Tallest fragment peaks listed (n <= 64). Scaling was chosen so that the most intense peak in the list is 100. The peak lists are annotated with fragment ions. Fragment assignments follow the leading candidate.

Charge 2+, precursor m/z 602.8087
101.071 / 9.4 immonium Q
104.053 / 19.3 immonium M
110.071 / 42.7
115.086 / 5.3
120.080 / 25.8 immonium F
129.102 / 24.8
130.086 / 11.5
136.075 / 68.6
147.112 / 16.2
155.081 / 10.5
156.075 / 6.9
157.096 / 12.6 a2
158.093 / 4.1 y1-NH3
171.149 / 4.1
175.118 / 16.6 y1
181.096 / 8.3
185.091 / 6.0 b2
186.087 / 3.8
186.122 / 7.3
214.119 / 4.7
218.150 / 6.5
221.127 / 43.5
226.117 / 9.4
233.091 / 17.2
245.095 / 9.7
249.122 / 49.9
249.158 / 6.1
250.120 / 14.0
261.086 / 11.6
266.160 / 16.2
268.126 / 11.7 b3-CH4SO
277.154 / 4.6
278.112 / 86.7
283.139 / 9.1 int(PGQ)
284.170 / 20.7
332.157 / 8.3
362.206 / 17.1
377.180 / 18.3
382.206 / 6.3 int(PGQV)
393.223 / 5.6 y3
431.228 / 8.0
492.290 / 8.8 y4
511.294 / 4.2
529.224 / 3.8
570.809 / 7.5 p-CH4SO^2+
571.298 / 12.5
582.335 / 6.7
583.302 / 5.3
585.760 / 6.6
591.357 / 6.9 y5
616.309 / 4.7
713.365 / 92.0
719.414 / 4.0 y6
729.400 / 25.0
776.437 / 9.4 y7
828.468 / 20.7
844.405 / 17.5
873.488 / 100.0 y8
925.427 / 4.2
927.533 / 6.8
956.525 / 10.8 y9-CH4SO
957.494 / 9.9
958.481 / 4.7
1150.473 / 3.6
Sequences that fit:
  SPM(+15.99)PGQVVAFR (0.99)
Modified residues: oxidation on M3
Chemical formula: C53H85N15O15S
Calculated monoisotopic mass: 1203.6070 Da
Precursor mass error: -3.5 ppm
Share of listed intensity explained: 26%
Neutral mass: 1203.603 Da

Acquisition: Digestion of the proteins employed trypsin. Instrument for these spectra: Q Exactive. Multiply charged fragments may be listed at their singly charged m/z, since the data were charge-deconvoluted.